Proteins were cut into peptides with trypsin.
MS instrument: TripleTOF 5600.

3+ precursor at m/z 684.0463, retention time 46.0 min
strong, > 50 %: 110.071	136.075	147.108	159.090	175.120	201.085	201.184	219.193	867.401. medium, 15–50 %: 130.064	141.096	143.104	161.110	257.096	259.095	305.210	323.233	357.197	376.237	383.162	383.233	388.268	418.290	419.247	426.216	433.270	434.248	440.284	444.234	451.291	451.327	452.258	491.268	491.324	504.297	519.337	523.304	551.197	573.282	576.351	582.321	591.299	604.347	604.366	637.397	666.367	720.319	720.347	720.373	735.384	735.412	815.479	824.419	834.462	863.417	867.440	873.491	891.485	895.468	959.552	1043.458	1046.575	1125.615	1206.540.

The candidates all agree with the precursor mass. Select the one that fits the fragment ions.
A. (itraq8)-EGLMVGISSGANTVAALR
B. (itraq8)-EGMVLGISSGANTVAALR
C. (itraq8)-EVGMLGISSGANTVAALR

A fits best. How many b and y ions does each candidate match? 9 for A, 7 for B and 6 for C.

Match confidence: 99%
Peak labels:
  175.120 y1
  735.412 b4
  891.485 b6
  604.366 b3
  815.479 y8
  1046.575 y11
  491.268 b2
  834.462 b5
  434.248 b1
  873.491 b6-H2O